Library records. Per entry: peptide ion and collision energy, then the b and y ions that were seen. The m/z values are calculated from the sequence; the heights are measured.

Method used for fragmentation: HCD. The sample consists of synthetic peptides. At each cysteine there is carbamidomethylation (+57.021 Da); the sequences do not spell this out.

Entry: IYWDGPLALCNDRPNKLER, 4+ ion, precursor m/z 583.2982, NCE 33
175.119	301 = y1
277.155	197 = b2
304.162	20 = y2
417.246	21 = y3
434.551	37 = y10^3
456.772	241 = y7^2
463.234	18 = b3
472.246	61 = y11^3
514.286	64 = y8^2
545.341	20 = y4
565.970	140 = y14^3
571.307	240 = y9^2
584.977	39 = y15^3
635.282	112 = b5
651.323	1000 = y10^2
685.346	28 = y17^3
707.865	834 = y11^2
732.335	66 = b6
743.383	916 = y12^2
756.436	142 = y6
799.925	322 = y13^2
845.419	38 = b7
848.452	366 = y14^2
876.962	848 = y15^2
912.537	56 = y7
916.456	26 = b8
934.476	707 = y16^2
1027.516	52 = y17^2

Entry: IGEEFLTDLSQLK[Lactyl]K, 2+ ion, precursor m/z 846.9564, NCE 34
147.113	190 = y1
171.113	349 = b2
300.155	354 = b3
347.229	547 = y2
429.198	186 = b4
460.313	300 = y3
576.266	157 = b5
588.372	126 = y4
675.404	400 = y5
689.350	38 = b6
788.488	342 = y6
903.515	461 = y7
905.425	69 = b8
1004.562	1000 = y8
1117.646	666 = y9
1264.715	374 = y10
1393.757	99 = y11
1522.800	24 = y12
1579.821	120 = y13

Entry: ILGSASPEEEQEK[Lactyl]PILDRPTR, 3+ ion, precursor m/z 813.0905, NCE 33
175.119	51 = y1
227.175	91 = b2
265.164	11 = y4^2
284.197	32 = b3
371.229	13 = b4
373.219	53 = y3
442.266	10 = b5
484.288	28 = y8^2
529.320	147 = y4
584.346	36 = y9^2
648.867	15 = y10^2
712.896	40 = y11^2
777.418	82 = y12^2
841.939	105 = y13^2
906.460	37 = y14^2
954.975	524 = b17^2
954.987	524 = y15^2
967.568	26 = y8
998.503	271 = y16^2
1034.021	178 = y17^2
1077.537	108 = y18^2
1106.048	1000 = y19^2
1162.590	174 = y20^2
1167.684	25 = y9
1296.727	30 = y10
1424.786	20 = y11

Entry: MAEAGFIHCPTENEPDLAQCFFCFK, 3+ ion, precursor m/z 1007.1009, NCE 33
147.113	207 = y1
203.085	549 = b2
294.181	309 = y2
332.127	434 = b3
403.165	96 = b4
454.212	588 = y3
460.186	48 = b5
601.280	383 = y4
607.254	111 = b6
716.823	248 = y11^2
720.339	122 = b7
748.349	408 = y5
794.332	65 = b14^2
857.397	168 = b8
908.379	725 = y6
1017.428	324 = b9
1036.438	426 = y7
1056.462	104 = b19^2
1107.475	604 = y8
1220.559	278 = y9
1335.586	185 = y10
1344.571	174 = b12
1344.588	174 = y22^2
1432.639	1000 = y11
1458.614	85 = b13
1587.657	333 = b14

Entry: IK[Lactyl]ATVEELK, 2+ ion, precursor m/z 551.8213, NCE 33
147.113	337 = y1
260.197	215 = y2
314.207	253 = b2
385.245	81 = b3
389.239	67 = y3
486.292	15 = b4
518.282	118 = y4
585.361	11 = b5
617.350	82 = y5
714.403	11 = b6
718.398	266 = y6
789.435	1000 = y7
843.446	24 = b7
989.551	397 = y8

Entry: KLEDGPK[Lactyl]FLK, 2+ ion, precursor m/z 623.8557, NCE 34
147.113	338 = y1
242.186	199 = b2
260.197	238 = y2
371.229	91 = b3
381.231	23 = y6^2
407.265	267 = y3
420.727	70 = b7^2
486.256	240 = b4
494.261	18 = b8^2
503.266	19 = y8^2
543.277	34 = b5
559.808	11 = y9^2
607.381	38 = y4
640.330	44 = b6
704.434	157 = y5
761.456	866 = y6
840.446	250 = b7
876.483	466 = y7
987.515	603 = b8
1005.525	1000 = y8
1100.599	159 = b9
1118.609	829 = y9

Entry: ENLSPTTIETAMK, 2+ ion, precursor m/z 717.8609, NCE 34
147.113	437 = y1
244.093	778 = b2
278.153	75 = y2
349.190	56 = y3
357.177	169 = b3
397.210	84 = y7^2
450.238	206 = y4
496.260	97 = y9^2
541.262	27 = b5
579.281	198 = y5
692.365	120 = y6
793.412	181 = y7
894.460	145 = y8
991.513	1000 = y9
1078.545	349 = y10
1191.629	165 = y11

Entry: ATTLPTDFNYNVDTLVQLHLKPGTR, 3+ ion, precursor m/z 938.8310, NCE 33
175.119	694 = y1
274.140	306 = b3
430.241	1000 = y4
558.336	393 = y5
671.420	233 = y6
681.914	133 = y12^2
808.479	328 = y7
845.984	162 = y15^2
921.563	177 = y8
1049.621	260 = y9
1214.635	185 = y21^2
1362.822	169 = y12
1477.849	324 = y13

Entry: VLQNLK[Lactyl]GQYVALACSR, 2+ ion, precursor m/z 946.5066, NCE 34
175.119	1000 = y1
213.160	116 = b2
341.218	112 = b3
568.345	109 = b5
1124.552	149 = y10

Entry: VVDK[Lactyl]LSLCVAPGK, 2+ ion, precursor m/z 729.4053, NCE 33
147.113	187 = y1
199.144	189 = b2
204.134	168 = y2
301.187	1000 = y3
314.171	83 = b3
372.224	372 = y4
471.293	37 = y5
514.287	136 = b4
543.797	30 = b9^2
627.371	74 = b5

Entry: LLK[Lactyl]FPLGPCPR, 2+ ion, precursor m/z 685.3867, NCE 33
175.119	37 = y1
227.175	138 = b2
272.172	70 = y2
427.292	1000 = b3
574.360	59 = b4
586.277	154 = y5